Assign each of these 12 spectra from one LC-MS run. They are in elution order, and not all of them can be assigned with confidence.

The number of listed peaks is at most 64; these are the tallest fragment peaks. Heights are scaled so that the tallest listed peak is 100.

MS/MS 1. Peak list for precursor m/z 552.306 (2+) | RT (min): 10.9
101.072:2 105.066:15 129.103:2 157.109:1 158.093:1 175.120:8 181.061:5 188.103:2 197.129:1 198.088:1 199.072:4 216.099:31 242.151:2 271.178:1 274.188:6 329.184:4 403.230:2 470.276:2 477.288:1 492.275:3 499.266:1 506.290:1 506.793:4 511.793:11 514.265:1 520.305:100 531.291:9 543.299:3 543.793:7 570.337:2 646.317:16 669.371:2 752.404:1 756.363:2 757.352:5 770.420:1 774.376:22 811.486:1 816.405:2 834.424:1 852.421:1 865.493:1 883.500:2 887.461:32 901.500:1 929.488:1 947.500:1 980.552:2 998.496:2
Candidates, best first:
- RIAEGAAM[Oxidation]IR - 90%
Modified residues: oxidation on M8; Formula: C45H82N16O14S; Observed mass: 1102.597 Da
Ion assignments: y1-H2O at 157.109 | y1-NH3 at 158.093 | y1 at 175.120 | y2-NH3 at 271.178 | b4 at 470.276 | precursor-CH4SO²⁺ at 520.305 | precursor-H2O²⁺ at 543.299 | precursor-NH3²⁺ at 543.793 | y6-CH4SO at 570.337 | b7 at 669.371 | b8-CH4SO at 752.404 | y8-CH4SO at 770.420 | b8 at 816.405 | y8 at 834.424 | b9-CH4SO at 865.493 | y9-CH4SO at 883.500 | a9 at 901.500 | b9 at 929.488 | y9 at 947.500

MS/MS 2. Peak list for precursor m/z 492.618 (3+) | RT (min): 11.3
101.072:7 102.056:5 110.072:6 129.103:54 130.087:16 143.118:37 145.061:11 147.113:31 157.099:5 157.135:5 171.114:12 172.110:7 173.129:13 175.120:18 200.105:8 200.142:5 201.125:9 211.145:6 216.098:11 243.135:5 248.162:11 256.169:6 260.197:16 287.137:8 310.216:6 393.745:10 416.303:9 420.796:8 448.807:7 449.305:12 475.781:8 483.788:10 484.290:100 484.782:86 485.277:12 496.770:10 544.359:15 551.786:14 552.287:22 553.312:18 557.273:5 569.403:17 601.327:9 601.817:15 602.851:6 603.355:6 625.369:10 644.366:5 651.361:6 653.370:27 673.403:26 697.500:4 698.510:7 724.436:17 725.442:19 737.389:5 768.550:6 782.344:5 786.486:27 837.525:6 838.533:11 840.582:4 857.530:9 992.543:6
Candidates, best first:
- AVTVIGHLKGHDTK - 99%
Modified residues: none; Formula: C65H110N20O19; Observed mass: 1474.832 Da
Ion assignments: H immonium at 110.072 | y1-H2O at 129.103 | y1-NH3 at 130.087 | a2 at 143.118 | y1 at 147.113 | b2 at 171.114 | y2 at 248.162 | y9²⁺ at 496.770 | y10²⁺ at 553.312 | y5 at 557.273 | y11²⁺ at 602.851 | y11²⁺+i at 603.355 | y12-H2O²⁺ at 644.366 | y12²⁺ at 653.370 | y9 at 992.543
Probably co-isolated: SGAAKPIVLK [z=2] - b2 at 145.061 | b3 at 216.098 | y2 at 260.197 | b4 at 287.137 | y5 at 569.403 | b7 at 625.369 | y6 at 697.500 | b8 at 724.436 | b9 at 837.525

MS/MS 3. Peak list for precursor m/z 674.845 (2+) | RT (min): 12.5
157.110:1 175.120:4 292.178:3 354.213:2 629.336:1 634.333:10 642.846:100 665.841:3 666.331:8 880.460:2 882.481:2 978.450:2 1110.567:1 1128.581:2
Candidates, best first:
- RYM[Oxidation]PGGVNSPVR - 90%
Modified residues: oxidation on M3; Formula: C57H93N19O17S; Observed mass: 1347.675 Da
Ion assignments: y1-H2O at 157.110 | y1 at 175.120 | a2 at 292.178 | y3-NH3 at 354.213 | precursor-CH4SO²⁺ at 642.846 | precursor-H2O²⁺ at 665.841 | precursor-NH3²⁺ at 666.331 | y9 at 882.481 | b9 at 978.450 | b11-CH4SO at 1110.567 | y11-CH4SO at 1128.581

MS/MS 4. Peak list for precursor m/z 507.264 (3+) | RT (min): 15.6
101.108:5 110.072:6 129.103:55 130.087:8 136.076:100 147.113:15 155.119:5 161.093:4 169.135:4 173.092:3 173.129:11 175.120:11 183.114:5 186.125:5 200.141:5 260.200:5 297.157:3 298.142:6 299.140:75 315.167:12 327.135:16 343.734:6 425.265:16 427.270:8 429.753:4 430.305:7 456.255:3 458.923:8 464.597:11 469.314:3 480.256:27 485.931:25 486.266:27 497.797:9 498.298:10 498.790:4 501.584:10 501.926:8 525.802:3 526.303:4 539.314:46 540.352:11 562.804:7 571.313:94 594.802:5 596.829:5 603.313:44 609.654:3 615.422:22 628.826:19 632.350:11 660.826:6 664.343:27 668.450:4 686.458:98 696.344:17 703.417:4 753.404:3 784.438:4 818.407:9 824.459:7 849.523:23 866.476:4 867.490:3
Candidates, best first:
- KADPGELM[Oxidation]M[Oxidation]ALRR - 90%
Modified residues: oxidation on M8 and oxidation on M9; Formula: C62H110N20O20S2; Observed mass: 1518.770 Da
Ion assignments: a1 at 101.108 | y1 at 175.120 | b2-NH3 at 183.114 | b2 at 200.141 | b3-H2O at 297.157 | b3-NH3 at 298.142 | b3 at 315.167 | precursor-CH4SO³⁺ at 485.931 | precursor-CH4SO³⁺+i at 486.266 | precursor-NH3³⁺ at 501.584 | y10-CH4SO²⁺ at 571.313 | y10-NH3²⁺ at 594.802 | y10²⁺ at 603.313 | y11-CH4SO²⁺ at 628.826 | y11²⁺ at 660.826 | y12-CH4SO²⁺ at 664.343 | y12²⁺ at 696.344

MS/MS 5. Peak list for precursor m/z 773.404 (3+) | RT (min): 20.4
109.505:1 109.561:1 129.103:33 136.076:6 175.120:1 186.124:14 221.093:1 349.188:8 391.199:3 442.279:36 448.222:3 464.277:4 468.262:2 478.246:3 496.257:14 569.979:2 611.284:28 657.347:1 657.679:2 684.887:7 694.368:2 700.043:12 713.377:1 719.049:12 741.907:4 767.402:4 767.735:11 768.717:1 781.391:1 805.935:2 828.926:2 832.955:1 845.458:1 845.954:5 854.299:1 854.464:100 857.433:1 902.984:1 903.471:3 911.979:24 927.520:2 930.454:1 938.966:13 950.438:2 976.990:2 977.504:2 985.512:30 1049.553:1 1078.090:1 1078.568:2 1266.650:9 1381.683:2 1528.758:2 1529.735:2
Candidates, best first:
- FGKYDPQNPTKDRITDIGPR - 90%
Modified residues: none; Formula: C102H160N30O32; Observed mass: 2317.190 Da
Ion assignments: Y immonium at 136.076 | y1 at 175.120 | internal GK at 186.124 | internal GKY at 349.188 | y4 at 442.279 | y8²⁺ at 464.277 | a4 at 468.262 | b4-H2O at 478.246 | b4 at 496.257 | b5 at 611.284 | y12²⁺ at 684.887 | y13²⁺ at 741.907 | precursor-H2O³⁺ at 767.402 | precursor-NH3³⁺ at 767.735 | y14²⁺ at 805.935 | y15-H2O²⁺ at 845.458 | y15-NH3²⁺ at 845.954 | y15²⁺ at 854.464 | y16-NH3²⁺ at 903.471 | y16²⁺ at 911.979 | b16-NH3²⁺ at 930.454 | b16²⁺ at 938.966 | b8 at 950.438

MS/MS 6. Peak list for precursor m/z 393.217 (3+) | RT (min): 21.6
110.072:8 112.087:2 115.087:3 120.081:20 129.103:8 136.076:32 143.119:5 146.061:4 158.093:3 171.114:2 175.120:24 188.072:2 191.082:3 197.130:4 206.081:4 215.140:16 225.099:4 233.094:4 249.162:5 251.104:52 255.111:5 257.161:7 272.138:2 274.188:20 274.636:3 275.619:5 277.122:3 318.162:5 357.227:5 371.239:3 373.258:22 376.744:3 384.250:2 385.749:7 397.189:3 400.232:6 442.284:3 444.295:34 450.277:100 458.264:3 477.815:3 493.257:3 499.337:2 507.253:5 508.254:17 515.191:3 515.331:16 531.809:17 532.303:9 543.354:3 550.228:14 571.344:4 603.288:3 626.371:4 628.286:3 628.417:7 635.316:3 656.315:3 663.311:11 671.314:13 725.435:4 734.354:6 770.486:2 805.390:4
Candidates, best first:
- DYDRLAAVVR - 99%
Modified residues: none; Formula: C51H84N16O16; Observed mass: 1176.629 Da
Ion assignments: R-NH3 immonium at 112.087 | Y immonium at 136.076 | internal AV-CO at 143.119 | y1-NH3 at 158.093 | internal AV at 171.114 | y1 at 175.120 | a2 at 251.104 | y2-NH3 at 257.161 | internal DR at 272.138 | y2 at 274.188 | b4²⁺ at 275.619 | y3 at 373.258 | y7-NH3²⁺ at 384.250 | y4 at 444.295 | y8²⁺ at 450.277 | b9-H2O²⁺ at 493.257 | y5 at 515.331 | y9²⁺ at 531.809 | b4 at 550.228 | y6 at 628.417 | a5 at 635.316 | b5 at 663.311 | b6 at 734.354 | b7 at 805.390

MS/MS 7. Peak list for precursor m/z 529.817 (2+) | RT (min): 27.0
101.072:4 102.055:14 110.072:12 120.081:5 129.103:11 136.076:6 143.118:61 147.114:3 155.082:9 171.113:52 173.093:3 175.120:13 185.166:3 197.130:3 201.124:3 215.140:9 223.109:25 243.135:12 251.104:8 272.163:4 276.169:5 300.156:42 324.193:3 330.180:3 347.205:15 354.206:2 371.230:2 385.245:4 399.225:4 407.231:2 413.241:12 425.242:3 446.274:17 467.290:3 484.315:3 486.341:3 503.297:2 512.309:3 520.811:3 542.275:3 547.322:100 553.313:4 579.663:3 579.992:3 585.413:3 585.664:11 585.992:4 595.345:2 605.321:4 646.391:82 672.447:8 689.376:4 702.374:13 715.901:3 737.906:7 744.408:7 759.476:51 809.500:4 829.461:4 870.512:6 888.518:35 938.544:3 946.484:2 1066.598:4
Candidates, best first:
- GLELVTVATR - 99%
Modified residues: none; Formula: C46H83N13O15; Observed mass: 1057.619 Da
Ion assignments: E immonium at 102.055 | a2 at 143.118 | internal AT-H2O at 155.082 | b2 at 171.113 | internal AT at 173.093 | y1 at 175.120 | internal VT at 201.124 | internal LE-CO at 215.140 | internal LE at 243.135 | a3 at 272.163 | y2 at 276.169 | b3 at 300.156 | y3-NH3 at 330.180 | y3 at 347.205 | internal VTVA at 371.230 | a4 at 385.245 | b4 at 413.241 | y4 at 446.274 | a5 at 484.315 | b5 at 512.309 | precursor-H2O²⁺ at 520.811 | y5 at 547.322 | b6-H2O at 595.345 | y6 at 646.391 | y7 at 759.476 | y8-H2O at 870.512 | y8 at 888.518

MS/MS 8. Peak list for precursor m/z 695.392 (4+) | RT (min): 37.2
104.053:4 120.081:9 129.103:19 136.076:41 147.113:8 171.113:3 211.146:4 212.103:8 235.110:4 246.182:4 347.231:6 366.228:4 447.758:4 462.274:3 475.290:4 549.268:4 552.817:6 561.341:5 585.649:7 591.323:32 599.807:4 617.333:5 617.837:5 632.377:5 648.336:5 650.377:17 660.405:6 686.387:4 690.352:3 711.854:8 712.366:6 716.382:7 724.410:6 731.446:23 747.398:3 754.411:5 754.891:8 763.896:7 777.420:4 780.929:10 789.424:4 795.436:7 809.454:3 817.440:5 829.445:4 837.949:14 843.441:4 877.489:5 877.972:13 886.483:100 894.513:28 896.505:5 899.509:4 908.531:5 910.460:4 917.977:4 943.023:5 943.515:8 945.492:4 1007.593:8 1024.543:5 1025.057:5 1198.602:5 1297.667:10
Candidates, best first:
- FSKVVVAYLPNNFPRFPEVVQTVK - 99%
Modified residues: none; Formula: C133H204N32O33; Observed mass: 2777.539 Da
Ion assignments: F immonium at 120.081 | y1-H2O at 129.103 | Y immonium at 136.076 | y1 at 147.113 | internal VA at 171.113 | internal LP at 211.146 | internal PN at 212.103 | b2 at 235.110 | y2 at 246.182 | y3 at 347.231 | b7²⁺ at 366.228 | b8²⁺ at 447.758 | b4 at 462.274 | y4 at 475.290 | b5 at 561.341 | y15³⁺ at 591.323 | y11²⁺ at 650.377 | b6 at 660.405 | b7 at 731.446 | y13²⁺ at 780.929 | y14-NH3²⁺ at 829.445 | y14²⁺ at 837.949 | b8-NH3 at 877.489 | y15-NH3²⁺ at 877.972 | y15²⁺ at 886.483 | b8 at 894.513 | y8 at 899.509 | y16²⁺ at 943.023 | b9 at 1007.593 | y17²⁺ at 1024.543

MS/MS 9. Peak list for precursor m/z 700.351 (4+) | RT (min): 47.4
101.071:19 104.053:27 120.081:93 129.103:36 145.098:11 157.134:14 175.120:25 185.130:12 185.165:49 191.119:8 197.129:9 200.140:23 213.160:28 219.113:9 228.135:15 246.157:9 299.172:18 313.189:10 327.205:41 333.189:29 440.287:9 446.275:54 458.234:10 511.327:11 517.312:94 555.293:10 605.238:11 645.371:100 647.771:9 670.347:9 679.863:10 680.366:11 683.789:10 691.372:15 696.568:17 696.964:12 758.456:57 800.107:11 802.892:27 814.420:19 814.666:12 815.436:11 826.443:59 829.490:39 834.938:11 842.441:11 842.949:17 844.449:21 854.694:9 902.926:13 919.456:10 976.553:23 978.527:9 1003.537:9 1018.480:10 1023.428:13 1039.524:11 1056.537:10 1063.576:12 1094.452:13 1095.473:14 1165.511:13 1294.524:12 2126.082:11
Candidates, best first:
- LVNLAAGDGHPAEIMDMSFALQALSAR - 90%
Modified residues: none; Formula: C121H196N34O38S2; Observed mass: 2797.375 Da
Ion assignments: Q immonium at 101.071 | M immonium at 104.053 | F immonium at 120.081 | internal LA-CO at 157.134 | y1 at 175.120 | internal LA at 185.130 | a2 at 185.165 | internal FA-CO at 191.119 | internal NL-CO at 200.140 | b2 at 213.160 | internal FA at 219.113 | internal NL at 228.135 | y2 at 246.157 | internal NLA at 299.172 | internal ALQ at 313.189 | b3 at 327.205 | y3 at 333.189 | b4 at 440.287 | y4 at 446.275 | b5 at 511.327 | y5 at 517.312 | y6 at 645.371 | b14²⁺ at 679.863 | b14²⁺+i at 680.366 | y7 at 758.456 | b16²⁺ at 802.892 | y8 at 829.490 | b18-H2O²⁺ at 902.926 | y9 at 976.553

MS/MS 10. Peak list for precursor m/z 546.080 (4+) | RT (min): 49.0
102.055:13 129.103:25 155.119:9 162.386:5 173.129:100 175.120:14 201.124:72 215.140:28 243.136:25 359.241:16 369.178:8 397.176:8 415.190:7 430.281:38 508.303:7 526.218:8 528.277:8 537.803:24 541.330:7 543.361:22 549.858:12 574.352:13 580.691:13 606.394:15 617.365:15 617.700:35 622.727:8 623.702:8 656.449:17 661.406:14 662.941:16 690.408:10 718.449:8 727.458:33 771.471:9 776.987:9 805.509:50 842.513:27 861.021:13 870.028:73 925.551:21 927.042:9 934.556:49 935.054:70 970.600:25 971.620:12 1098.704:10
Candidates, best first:
- LSLEEGVEILKKADLLALAR - 99%
Modified residues: none; Formula: C98H173N25O30; Observed mass: 2180.291 Da
Ion assignments: E immonium at 102.055 | a2 at 173.129 | y1 at 175.120 | b2 at 201.124 | internal LE-CO at 215.140 | internal LE at 243.136 | y3 at 359.241 | y4 at 430.281 | y5 at 543.361 | y10²⁺ at 549.858 | y11²⁺ at 606.394 | y6 at 656.449 | y12²⁺ at 662.941 | y13-H2O²⁺ at 718.449 | y13²⁺ at 727.458 | y7 at 771.471 | y14²⁺ at 776.987 | y15²⁺ at 805.509 | y8 at 842.513 | y16-H2O²⁺ at 861.021 | y16²⁺ at 870.028 | y17-H2O²⁺ at 925.551 | y17²⁺ at 934.556 | y17²⁺+i at 935.054 | y9 at 970.600 | y10 at 1098.704

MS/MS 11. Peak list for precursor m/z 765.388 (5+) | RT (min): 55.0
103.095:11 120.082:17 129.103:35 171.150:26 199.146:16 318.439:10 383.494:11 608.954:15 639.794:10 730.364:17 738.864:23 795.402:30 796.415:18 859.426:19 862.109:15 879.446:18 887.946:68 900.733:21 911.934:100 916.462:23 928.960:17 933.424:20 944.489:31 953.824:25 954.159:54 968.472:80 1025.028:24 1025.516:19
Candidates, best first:
- LADDRMMIDRYVVEDLLGQLELSFKDGETHWK - 60%
Observed mass: 3821.904 Da
Ion assignments: F immonium at 120.082 | y1-H2O at 129.103 | internal VV-CO at 171.150 | internal VV at 199.146 | y12²⁺ at 738.864 | y13²⁺ at 795.402 | y14²⁺ at 859.426 | y15²⁺ at 887.946 | b15²⁺ at 911.934 | y16²⁺ at 944.489 | b16²⁺ at 968.472 | b17²⁺ at 1025.028

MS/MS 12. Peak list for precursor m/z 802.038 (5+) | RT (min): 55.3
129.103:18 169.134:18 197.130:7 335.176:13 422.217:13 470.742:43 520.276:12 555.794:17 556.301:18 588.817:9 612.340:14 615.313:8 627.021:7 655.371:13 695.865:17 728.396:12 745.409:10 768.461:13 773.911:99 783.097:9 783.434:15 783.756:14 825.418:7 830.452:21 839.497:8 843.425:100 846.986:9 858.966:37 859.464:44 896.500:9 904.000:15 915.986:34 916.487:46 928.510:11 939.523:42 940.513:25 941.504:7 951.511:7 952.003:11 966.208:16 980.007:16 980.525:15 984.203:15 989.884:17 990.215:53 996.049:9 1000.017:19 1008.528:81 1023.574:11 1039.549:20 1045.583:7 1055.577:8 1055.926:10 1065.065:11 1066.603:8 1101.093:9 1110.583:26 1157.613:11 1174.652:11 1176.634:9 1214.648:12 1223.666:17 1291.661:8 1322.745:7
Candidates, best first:
- KVNGESLDPVALVEKLNALGGANGIGVVDMVENRLVGMK - 99%
Modified residues: none; Formula: C173H297N49O55S2; Observed mass: 4005.154 Da
Ion assignments: y1-H2O at 129.103 | internal PV-CO at 169.134 | internal PV at 197.130 | y3 at 335.176 | b8²⁺ at 422.217 | b9²⁺ at 470.742 | b10²⁺ at 520.276 | b11²⁺ at 555.794 | b11²⁺+i at 556.301 | y10²⁺ at 588.817 | b12²⁺ at 612.340 | b6 at 615.313 | y12²⁺ at 695.865 | b7 at 728.396 | y13²⁺ at 745.409 | y14²⁺ at 773.911 | b24³⁺ at 783.097 | b24³⁺+i at 783.434 | b8-H2O at 825.418 | y15²⁺ at 830.452 | b8 at 843.425 | b16²⁺ at 846.986 | y16²⁺ at 858.966 | y16²⁺+i at 859.464 | b17²⁺ at 904.000 | y17²⁺ at 915.986 | y17²⁺+i at 916.487 | y27³⁺ at 928.510 | b18²⁺ at 939.523 | y18²⁺ at 951.511 | y28³⁺ at 966.208 | y19²⁺ at 980.007 | y29³⁺ at 989.884 | y29³⁺+i at 990.215 | y20-NH3²⁺ at 1000.017 | y20²⁺ at 1008.528 | b10 at 1039.549 | y9 at 1045.583 | y21²⁺ at 1065.065 | b11 at 1110.583 | y23²⁺ at 1157.613 | y10 at 1176.634 | b12 at 1223.666 | y11 at 1291.661 | b13 at 1322.745

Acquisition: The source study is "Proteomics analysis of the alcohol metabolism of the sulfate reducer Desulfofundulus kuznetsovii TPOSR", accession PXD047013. Organism(s): Desulfofundulus sp. TPOSR. The sample: strain: TPOSR (DSM 110707); genome: GCF_011393055.1; material: cells; treatment: lactate (20 mM) as electron donor; time: mid-exponential phase. Proteolysis: trypsin. Spectra from Orbitrap Exploris 480, fragmentation method HCD.